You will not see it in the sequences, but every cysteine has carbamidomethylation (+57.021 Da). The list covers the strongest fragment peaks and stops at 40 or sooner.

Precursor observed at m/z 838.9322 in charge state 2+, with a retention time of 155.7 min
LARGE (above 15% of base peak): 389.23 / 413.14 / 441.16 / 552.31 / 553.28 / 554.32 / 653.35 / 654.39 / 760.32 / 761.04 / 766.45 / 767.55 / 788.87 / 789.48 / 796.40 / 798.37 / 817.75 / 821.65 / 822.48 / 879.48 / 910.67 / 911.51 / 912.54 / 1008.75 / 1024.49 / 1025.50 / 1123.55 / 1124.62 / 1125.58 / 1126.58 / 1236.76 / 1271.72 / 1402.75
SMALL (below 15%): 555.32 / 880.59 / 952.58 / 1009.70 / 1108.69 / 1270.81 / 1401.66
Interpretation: (carb)-GGPWLDELITYIEK
Confidence: 90%
Chemical formula: C78H117N17O24
Error: +2.4 ppm
Explained intensity: 58%
Bonds covered: 11 of 13
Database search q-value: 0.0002
Protein: Cystathionine beta-lyase PatB (patB, Q08432)
Residues: 284-297
Protein's organism: Bacillus subtilis
Neutral mass: 1675.850 Da
Order not fixed by the main ion series: P3-W4, E13-K14
Annotated peaks: y3 (389.23), a4 (413.14), b4 (441.16), y4 (552.31), y4 isotope (553.28), b5 (554.32), b5 isotope (555.32), y5 (653.35), y12++ (760.32), y6 (766.45), y6 isotope (767.55), y13++ (788.87), b7 (798.37), y7 (879.48), y7 isotope (880.59), b8 (911.51), b8 isotope (912.54), y8 (1008.75), y8 isotope (1009.70), b9 (1024.49), y9 (1123.55), y9 isotope (1124.62), y10 (1236.76), b12 (1401.66)

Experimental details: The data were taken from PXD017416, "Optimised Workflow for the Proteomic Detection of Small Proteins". Origin (species): Bacillus subtilis subsp. subtilis str. 168. Proteins were proteolysed with trypsin. Which fragmentation method? CID. The fragment scans are low resolution (about ±0.5 m/z).